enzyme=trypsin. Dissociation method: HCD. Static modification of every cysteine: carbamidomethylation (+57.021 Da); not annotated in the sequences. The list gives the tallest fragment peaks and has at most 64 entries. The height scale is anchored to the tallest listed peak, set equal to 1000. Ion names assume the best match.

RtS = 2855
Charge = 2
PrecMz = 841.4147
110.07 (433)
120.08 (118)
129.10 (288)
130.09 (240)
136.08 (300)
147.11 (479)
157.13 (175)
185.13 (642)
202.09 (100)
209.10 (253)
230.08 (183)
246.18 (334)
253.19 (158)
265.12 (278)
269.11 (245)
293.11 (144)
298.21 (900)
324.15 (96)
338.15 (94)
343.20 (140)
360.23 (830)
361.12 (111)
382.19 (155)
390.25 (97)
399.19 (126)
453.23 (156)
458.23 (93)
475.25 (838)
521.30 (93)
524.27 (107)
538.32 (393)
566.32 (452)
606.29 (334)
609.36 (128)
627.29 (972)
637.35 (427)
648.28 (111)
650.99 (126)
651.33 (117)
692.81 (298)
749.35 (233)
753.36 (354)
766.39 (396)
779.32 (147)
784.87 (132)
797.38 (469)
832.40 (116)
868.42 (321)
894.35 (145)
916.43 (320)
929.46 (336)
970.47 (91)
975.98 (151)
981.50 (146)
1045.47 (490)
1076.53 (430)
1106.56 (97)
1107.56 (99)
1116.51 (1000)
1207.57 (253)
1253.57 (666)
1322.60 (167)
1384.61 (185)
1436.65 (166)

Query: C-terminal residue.
K, lysine.

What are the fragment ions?
147.11 y1 +K
246.18 y2 +V
360.23 y3 +N
475.25 y4 +N[+0.9840]
606.29 y5 +M
753.36 y6 +F
916.43 y7 +Y
1045.47 y8 +E
1116.51 y9 +A
1253.57 y10 +H
627.29 y10++
1384.61 y11 +M
692.81 y11++
749.35 y12++ +L
784.87 y13++ +A
185.13 b2 +LA
298.21 b3 +L
566.32 b5 +MH
637.35 b6 +A
766.39 b7 +E
929.46 b8 +Y
1076.53 b9 +F
1207.57 b10 +M
1322.60 b11 +N[+0.9840]
1436.65 b12 +N
129.10 y1-H2O
130.09 y1-NH3
343.20 y3-NH3
458.23 y4-NH3
157.13 a2
538.32 a5
609.36 a6
832.40 p-H2O++
202.09 int N[+0.9840]N-CO
209.10 int HA
230.08 int N[+0.9840]N
265.12 int EY-CO
269.11 int MH
293.11 int EY
338.15 int HAE
361.12 int MN[+0.9840]N
382.19 int LMH
453.23 int ALMH
110.07 imm(H)
120.08 imm(F)
136.08 imm(Y)

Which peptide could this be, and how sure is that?
LALMHAEYFMN[+0.9840]NVK
ID confidence: 99%

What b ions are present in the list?
b2, b3, b5, b6, b7, b8, b9, b10, b11 and b12.